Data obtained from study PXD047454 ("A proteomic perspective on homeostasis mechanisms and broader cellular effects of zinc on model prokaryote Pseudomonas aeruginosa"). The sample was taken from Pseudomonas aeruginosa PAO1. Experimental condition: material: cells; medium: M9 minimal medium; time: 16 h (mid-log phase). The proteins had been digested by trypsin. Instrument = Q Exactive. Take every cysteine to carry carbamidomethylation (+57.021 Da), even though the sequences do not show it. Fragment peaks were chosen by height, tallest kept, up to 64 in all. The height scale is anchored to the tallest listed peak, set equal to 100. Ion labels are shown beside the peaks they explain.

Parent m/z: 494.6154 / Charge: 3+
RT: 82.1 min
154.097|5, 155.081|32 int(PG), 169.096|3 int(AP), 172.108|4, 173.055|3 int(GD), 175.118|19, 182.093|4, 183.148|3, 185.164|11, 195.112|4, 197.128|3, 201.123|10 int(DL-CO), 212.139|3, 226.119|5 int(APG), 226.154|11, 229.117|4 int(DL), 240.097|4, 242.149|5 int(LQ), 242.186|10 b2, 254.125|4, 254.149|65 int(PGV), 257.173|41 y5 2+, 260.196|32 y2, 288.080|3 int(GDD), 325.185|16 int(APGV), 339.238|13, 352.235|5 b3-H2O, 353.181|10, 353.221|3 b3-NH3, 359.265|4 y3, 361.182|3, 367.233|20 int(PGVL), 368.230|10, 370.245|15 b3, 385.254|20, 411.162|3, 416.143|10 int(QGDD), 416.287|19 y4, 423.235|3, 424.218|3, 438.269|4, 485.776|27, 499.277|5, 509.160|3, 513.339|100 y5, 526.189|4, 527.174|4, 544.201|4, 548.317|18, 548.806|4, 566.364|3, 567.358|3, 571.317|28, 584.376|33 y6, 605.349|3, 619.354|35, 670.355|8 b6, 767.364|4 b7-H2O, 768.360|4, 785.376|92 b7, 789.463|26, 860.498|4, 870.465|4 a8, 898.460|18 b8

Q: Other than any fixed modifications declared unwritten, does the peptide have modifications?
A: No, nothing to report.

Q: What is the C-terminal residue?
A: K = lysine.

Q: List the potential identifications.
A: KLQQGDDLAPGVLK
Est. probability: 0.99